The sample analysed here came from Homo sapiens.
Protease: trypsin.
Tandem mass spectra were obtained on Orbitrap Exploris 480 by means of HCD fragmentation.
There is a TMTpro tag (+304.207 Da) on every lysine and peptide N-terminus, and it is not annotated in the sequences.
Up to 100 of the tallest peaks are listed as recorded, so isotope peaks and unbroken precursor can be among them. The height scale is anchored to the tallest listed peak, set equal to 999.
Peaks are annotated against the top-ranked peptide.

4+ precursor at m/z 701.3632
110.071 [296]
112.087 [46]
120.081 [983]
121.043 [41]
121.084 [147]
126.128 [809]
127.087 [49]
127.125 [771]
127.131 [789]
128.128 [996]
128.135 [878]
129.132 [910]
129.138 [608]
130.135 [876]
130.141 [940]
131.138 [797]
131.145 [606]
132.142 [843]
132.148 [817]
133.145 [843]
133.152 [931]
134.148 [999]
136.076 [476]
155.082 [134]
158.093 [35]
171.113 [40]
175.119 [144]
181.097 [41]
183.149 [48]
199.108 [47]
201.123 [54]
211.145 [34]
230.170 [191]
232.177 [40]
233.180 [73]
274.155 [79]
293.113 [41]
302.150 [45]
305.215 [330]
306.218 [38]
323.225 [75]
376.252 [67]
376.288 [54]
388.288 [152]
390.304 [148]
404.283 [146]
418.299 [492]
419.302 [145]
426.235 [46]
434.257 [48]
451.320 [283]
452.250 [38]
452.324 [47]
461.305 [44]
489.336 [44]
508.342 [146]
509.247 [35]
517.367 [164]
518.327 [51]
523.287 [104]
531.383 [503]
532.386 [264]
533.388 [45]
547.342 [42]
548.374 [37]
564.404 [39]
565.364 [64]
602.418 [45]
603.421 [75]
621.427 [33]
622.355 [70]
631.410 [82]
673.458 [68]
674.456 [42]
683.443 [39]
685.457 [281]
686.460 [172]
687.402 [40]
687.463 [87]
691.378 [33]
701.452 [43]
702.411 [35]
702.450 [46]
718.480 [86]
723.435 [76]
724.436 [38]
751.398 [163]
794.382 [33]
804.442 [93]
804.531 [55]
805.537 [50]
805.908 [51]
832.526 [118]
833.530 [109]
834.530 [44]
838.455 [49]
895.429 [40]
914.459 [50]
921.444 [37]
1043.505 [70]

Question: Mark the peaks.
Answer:
134.148 tag reporter
128.128 tag reporter
120.081 immonium F
130.141 tag reporter
133.152 tag reporter
129.132 tag reporter
128.135 tag reporter
130.135 tag reporter
132.142 tag reporter
133.145 tag reporter
132.148 tag reporter
126.128 tag reporter
131.138 tag reporter
127.131 tag reporter
127.125 tag reporter
129.138 tag reporter
131.145 tag reporter
531.383 b(2)+
418.299 b(1)+
305.215 whole tag
110.071 immonium H
451.320 y(1)+
685.457 b(4)+
532.386 b(2)+ isotope
686.460 b(4)+ isotope
390.304 a(1)+
121.084 immonium F isotope
508.342 y(2)+
419.302 b(1)+ isotope
155.082 int PG
832.526 b(5)+
833.530 b(5)+ isotope
687.463 b(4)+ 2nd isotope
723.435 y(5)+
565.364 y(3)+
804.531 a(5)+
805.537 a(5)+ isotope
914.459 b(14)++
838.455 y(6)+
127.087 int PG-CO
183.149 int IP-CO
452.324 y(1)+ isotope
112.087 immonium R-NH3
533.388 b(2)+ 2nd isotope
302.150 int PGF
834.530 b(5)+ 2nd isotope
724.436 y(5)+ isotope
306.218 whole tag isotope
211.145 int IP

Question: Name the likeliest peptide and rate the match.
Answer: IIPGFMCQGGDFTRHN[Deamidated]GTGGK - 99%

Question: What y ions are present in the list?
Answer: y1, y2, y3, y5 and y6.

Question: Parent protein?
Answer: Peptidyl-prolyl cis-trans isomerase A (PPIA, P62937), residues 56 to 76.

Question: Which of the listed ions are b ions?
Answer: b1, b2, b4, b5 and b14.

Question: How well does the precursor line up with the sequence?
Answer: Calc. m/z 701.3632, error -0.1 ppm.